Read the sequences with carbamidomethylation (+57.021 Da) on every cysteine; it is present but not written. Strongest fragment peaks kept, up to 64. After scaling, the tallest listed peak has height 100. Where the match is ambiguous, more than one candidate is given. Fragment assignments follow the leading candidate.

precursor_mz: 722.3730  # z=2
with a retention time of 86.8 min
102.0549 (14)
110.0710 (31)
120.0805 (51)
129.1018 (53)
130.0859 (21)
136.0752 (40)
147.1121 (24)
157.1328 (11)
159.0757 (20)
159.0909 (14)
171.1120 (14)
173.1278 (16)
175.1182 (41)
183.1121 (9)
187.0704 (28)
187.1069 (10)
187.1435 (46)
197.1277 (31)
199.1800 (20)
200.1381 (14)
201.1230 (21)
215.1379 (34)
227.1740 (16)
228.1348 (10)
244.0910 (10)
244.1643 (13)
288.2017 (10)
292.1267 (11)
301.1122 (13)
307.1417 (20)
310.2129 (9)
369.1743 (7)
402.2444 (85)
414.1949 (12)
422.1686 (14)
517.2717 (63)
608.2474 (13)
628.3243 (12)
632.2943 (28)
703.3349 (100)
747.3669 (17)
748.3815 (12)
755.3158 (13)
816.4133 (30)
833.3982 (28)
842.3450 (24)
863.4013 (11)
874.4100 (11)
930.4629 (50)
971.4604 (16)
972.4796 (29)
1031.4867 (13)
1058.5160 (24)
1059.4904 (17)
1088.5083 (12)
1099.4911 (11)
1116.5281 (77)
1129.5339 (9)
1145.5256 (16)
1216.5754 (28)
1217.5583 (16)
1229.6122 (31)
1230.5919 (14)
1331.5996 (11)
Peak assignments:
102.0549,imm. E
159.0757,int GE-CO
171.1120,int LG
175.1182,y1
187.0704,int GE
187.1435,a2
197.1277,b2-H2O
200.1381,int NI-CO
215.1379,b2
228.1348,int NI
244.0910,int EN
288.2017,y2
301.1122,int GEN
310.2129,b3-H2O
402.2444,y4
414.1949,int LGEN
517.2717,y5
628.3243,b6
632.2943,y6
703.3349,y7
816.4133,y8
930.4629,y9
1059.4904,y10
1099.4911,y11-NH3
1116.5281,y11
1229.6122,y12
Suggested sequence: LTLGENIADN[Deamidated]GGIR, secure, 99%
Mods: deamidation on N10; Calculated monoisotopic mass: 1442.7365 Da; Error: -3.5 ppm; Cleavages seen: 11 of 13; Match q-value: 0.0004; Source protein: MMEL1 (MEDL_17309, A0A8S3R7I6); Organism: Mytilus edulis

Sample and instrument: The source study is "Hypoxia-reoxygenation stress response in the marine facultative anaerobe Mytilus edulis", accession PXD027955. Taxonomy: Mytilus edulis. Sample details: material: digestive gland mitochondria; extract: phosphoprotein enrichment; treatment: normoxic control. Protein cleavage by trypsin. The peptides were measured on Q Exactive.